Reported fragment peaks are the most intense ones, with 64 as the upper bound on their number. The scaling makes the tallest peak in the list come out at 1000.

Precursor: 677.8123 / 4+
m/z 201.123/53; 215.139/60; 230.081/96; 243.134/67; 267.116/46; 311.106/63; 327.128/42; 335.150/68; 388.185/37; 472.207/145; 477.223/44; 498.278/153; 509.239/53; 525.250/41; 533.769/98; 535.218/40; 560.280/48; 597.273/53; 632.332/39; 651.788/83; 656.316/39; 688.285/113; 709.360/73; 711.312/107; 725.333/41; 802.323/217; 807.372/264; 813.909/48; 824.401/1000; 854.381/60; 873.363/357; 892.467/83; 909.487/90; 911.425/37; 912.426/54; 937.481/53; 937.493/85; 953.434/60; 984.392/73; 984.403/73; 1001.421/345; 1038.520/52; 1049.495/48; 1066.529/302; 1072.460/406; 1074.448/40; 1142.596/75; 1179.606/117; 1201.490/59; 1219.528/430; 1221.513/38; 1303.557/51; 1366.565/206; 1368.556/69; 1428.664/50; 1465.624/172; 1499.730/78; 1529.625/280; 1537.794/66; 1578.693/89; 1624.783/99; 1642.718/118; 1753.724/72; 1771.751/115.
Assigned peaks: y2 335.150; y3 472.207; y5 688.285; y6 802.323; y7 873.363; y8 1001.421; y9 1072.460; y10 1219.528; y11 1366.565; y12 1529.625; y13 1642.718; y14 1771.751; b4 498.278; b7 824.401; b8 937.481; b9 1066.529; b9++ 533.769; b10 1179.606; y8-NH3 984.392; y12-CH4SO 1465.624; y14-H2O 1753.724; b7-NH3 807.372; b9-NH3 1049.495; b9-NH3++ 525.250; a8 909.487; int IE-CO 215.139; int IE 243.134; int YM[Oxidation] 311.106; int PND 327.128
Interpretation: LNRNPNDIELYM[Oxidation]FAQANSEHC[Carbamidomethyl]R (0.99)
Mods: oxidation on M12 and carbamidomethylation on C21; Elemental formula: C113H174N36O38S2; Mass error: -1.1 ppm; Explained intensity: 72%; Cleavages seen: 14 of 21; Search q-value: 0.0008

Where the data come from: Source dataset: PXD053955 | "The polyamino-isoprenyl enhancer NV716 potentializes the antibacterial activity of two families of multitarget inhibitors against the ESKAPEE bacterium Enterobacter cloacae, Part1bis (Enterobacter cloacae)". Organism of origin: Enterobacter cloacae. Recorded for this sample: strain: ATCC 23355; material: cell lysate; extract: streptavidin enrichment of click-labelled proteins. The digestion used trypsin. Acquired on Q Exactive Plus. Fragments with a clear isotope pattern were recalculated as singly charged ions.